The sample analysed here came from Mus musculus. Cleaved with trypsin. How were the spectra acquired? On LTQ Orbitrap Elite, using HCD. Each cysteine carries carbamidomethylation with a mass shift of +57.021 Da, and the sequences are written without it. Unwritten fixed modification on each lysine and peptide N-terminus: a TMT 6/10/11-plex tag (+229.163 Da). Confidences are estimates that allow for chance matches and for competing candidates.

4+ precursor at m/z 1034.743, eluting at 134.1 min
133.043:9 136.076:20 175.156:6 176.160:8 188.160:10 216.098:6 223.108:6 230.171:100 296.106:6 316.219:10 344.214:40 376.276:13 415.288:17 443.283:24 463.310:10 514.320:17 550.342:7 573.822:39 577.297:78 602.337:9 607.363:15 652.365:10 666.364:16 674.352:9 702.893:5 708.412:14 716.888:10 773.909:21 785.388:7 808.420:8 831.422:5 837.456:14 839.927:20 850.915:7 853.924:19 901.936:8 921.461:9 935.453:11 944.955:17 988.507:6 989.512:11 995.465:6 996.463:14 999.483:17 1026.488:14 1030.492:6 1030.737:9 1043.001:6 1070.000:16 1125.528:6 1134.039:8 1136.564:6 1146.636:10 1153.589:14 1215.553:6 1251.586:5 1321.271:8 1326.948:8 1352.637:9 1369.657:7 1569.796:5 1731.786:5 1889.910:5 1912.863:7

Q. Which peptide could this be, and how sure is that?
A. NVACKN(deam)GQTNCYQSYSTMSITDCRETGSSK
Estimated probability: 0.99

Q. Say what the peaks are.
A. whole tag (230.17), y8^2 (577.30), b1 (344.21), b6^2 (573.82), b2 (443.28), b10^2 (773.91), imm(Y) (136.08), b11^2 (853.92), b13^2 (999.48), a2 (415.29), y15^2 (944.96), b3 (514.32), b8^2 (666.36), y17^2 (1070.00), y4 (607.36), y8 (1153.59), y6 (837.46), y5 (708.41), y16^2 (1026.49), y1 (376.28), b12^2 (935.45), b6 (1146.64), b9^2 (716.89), y2 (463.31), a1 (316.22), b7^2 (602.34), prec-17^4 13C (1030.74), imm(C(cam)) (133.04), y10-17 (1352.64), b4 (674.35), y18^2 (1134.04), y12^2 (785.39), y13^2 (850.92), y3 (550.34), y10 (1369.66), y19^2 (1215.55), y18-17^2 (1125.53), prec-17^4 (1030.49), internal-TN (216.10), b14^2 (1043.00), y8-17 (1136.56), y9-17 (1251.59)